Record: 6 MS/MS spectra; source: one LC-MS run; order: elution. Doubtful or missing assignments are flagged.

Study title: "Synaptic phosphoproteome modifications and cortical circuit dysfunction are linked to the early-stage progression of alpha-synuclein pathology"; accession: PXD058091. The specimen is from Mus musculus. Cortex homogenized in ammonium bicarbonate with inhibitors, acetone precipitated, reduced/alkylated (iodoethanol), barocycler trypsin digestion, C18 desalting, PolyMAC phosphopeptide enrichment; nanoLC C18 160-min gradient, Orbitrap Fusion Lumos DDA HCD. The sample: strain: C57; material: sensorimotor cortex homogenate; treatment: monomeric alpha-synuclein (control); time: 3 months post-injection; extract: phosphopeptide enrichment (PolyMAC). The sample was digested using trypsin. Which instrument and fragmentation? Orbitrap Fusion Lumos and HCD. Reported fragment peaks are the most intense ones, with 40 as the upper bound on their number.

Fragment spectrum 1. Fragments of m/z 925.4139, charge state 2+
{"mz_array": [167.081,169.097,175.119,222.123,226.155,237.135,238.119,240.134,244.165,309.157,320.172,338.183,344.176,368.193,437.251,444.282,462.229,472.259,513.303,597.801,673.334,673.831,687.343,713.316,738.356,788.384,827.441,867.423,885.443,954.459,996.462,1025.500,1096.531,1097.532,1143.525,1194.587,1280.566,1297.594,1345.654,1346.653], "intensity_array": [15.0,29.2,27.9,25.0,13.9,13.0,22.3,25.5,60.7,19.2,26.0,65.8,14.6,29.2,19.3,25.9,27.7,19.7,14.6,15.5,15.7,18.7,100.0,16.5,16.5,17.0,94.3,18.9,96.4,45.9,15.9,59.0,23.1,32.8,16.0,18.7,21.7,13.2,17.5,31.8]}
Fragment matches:
| m/z | ion |
|---|---|
| 244.165 | y2 |
| 472.259 | y4 |
| 338.183 | b3 |
| 437.251 | b4 |
| 226.155 | y2-18 |
| 320.172 | b3-18 |
Candidates: {"LSHVQSQTN(deam)GGT(ph)SPMPK": 0.65, "LSHVQSQ(deam)TNGGT(ph)SPMPK": 0.05}
Neutral mass: 1848.813 Da

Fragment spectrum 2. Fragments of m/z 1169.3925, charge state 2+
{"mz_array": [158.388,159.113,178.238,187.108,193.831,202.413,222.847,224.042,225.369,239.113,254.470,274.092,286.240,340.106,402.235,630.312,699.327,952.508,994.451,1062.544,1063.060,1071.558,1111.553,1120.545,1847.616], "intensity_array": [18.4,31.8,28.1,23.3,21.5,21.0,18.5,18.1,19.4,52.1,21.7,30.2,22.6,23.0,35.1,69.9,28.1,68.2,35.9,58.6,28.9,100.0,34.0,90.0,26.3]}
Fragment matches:
| m/z | ion |
|---|---|
| 630.312 | y5 |
| 187.108 | b2 |
| 699.327 | y6-98 |
| 159.113 | a2 |
Candidates: {"SVYS(ph)GQDDES(ph)PESS(ph)PEEQK": 0.25, "SVYSGQDDES(ph)PES(ph)S(ph)PEEQK": 0.15, "SVY(ph)SGQDDES(ph)PESS(ph)PEEQK": 0.10}
Neutral mass: 2336.770 Da

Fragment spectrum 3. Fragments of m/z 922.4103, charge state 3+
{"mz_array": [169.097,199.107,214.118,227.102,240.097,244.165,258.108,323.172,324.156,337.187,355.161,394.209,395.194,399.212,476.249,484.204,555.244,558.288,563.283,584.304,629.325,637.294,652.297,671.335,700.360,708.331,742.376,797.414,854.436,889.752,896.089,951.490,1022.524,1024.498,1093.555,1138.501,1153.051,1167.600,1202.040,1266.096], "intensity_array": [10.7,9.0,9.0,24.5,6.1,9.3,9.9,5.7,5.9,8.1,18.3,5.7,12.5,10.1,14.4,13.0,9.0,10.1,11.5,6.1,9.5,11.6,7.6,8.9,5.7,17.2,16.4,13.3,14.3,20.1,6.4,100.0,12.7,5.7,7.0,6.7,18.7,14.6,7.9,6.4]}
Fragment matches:
| m/z | ion |
|---|---|
| 951.490 | y9 |
| 476.249 | y9^2 |
| 1022.524 | y10 |
| 854.436 | y17^2 |
| 258.108 | b3 |
| 240.097 | b3-18 |
Candidates: {"EAGDFY(ph)YMAGNKDTVAAGTPQPPQR with an M+1 precursor": 0.40, "EAGDFYY(ph)MAGNKDTVAAGTPQPPQR with an M+1 precursor": 0.20}
Neutral mass: 2764.209 Da (M+1 peak)

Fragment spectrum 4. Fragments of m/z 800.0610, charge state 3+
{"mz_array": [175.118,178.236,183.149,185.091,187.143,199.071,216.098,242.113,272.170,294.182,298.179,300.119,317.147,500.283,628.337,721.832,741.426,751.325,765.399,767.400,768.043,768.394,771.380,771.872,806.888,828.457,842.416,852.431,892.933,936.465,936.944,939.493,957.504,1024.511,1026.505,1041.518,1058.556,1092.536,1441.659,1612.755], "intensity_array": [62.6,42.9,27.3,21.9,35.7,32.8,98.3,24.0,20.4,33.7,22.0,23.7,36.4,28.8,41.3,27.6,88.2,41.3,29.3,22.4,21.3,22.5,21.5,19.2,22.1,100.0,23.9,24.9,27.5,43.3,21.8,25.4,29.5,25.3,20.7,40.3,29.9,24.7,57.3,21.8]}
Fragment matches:
| m/z | ion |
|---|---|
| 175.118 | y1 |
| 500.283 | y4 |
| 628.337 | y6 |
| 765.399 | y7 |
| 852.431 | y8 |
| 1024.511 | y10 |
| 721.832 | y14^2 |
| 1612.755 | y16 |
| 806.888 | y16^2 |
| 842.416 | y17^2 |
| 892.933 | y18^2 |
| 1041.518 | y21^2 |
| 216.098 | b2 |
| 317.147 | b3 |
| 199.071 | b2-17 |
| 300.119 | b3-17 |
| 768.394 | b8-18 |
| 939.493 | b10-17 |
| 1026.505 | b11-17 |
Candidates: {"SQTPLSTAAVSSQ(deam)DTASHGAPLDR": 0.75, "SQTPLSTAAVSSQDTASHGAPLDR with an M+1 precursor": 0.05}
Neutral mass: 2397.161 Da

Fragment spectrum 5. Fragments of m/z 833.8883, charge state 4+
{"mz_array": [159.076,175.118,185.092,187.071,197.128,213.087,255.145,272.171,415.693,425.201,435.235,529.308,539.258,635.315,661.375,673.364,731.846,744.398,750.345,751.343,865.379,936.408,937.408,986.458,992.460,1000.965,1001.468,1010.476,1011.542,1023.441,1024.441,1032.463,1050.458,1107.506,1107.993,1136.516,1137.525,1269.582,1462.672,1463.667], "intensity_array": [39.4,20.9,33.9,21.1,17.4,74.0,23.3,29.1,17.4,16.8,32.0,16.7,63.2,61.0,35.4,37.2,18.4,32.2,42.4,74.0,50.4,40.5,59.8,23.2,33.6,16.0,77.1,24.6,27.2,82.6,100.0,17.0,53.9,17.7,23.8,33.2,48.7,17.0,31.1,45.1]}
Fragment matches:
| m/z | ion |
|---|---|
| 175.118 | y1 |
| 529.308 | y5 |
| 673.364 | y7 |
| 744.398 | y8 |
| 1050.458 | b9-98 |
| 1032.463 | b19-98^2 |
Candidates: {"T(ph)S(ph)INSLRSEHTNGAALHPDASPAVAGSPAVSR with an M+2 precursor": 0.15, "T(ph)SINS(ph)LRSEHTNGAALHPDASPAVAGSPAVSR with an M+2 precursor": 0.10, "TS(ph)INS(ph)LRSEHTNGAALHPDASPAVAGSPAVSR with an M+2 precursor": 0.10, "TS(ph)INSLRS(ph)EHTNGAALHPDASPAVAGSPAVSR with an M+2 precursor": 0.10}
Neutral mass: 3331.524 Da (M+2 peak)

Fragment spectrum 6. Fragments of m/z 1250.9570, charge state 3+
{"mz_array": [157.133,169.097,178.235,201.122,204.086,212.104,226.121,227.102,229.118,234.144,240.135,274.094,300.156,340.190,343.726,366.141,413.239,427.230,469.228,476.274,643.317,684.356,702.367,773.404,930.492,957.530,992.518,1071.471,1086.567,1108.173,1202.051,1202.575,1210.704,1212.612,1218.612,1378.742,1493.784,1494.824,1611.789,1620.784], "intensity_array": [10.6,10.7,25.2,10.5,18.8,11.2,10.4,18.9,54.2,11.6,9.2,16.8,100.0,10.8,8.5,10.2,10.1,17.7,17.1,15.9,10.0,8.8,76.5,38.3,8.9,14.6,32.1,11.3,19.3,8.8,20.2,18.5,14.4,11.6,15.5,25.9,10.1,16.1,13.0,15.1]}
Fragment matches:
| m/z | ion |
|---|---|
| 234.144 | y2 |
| 476.274 | y4 |
| 702.367 | y6 |
| 773.404 | y7 |
| 957.530 | y9 |
| 1378.742 | y14 |
| 1218.612 | y23^2 |
| 229.118 | b2 |
| 300.156 | b3 |
| 413.239 | b4 |
| 684.356 | y6-18 |
| 201.122 | a2 |
| 169.097 | internal-PA |
| 212.104 | internal-PN |
| 226.121 | internal-PAG |
| 227.102 | internal-PE |
| 427.230 | internal-PNSK |
| 469.228 | internal-PELE |
Candidates: {"VEAIPNSKSEEETS(ph)PLVTHQNPAGPVAIAPELESK with an M+2 precursor": 0.55, "VEAIPNSKSEEETSPLVT(ph)HQNPAGPVAIAPELESK with an M+2 precursor": 0.10, "VEAIPNSKSEEET(ph)SPLVTHQNPAGPVAIAPELESK with an M+2 precursor": 0.10}
Neutral mass: 3749.849 Da (M+2 peak)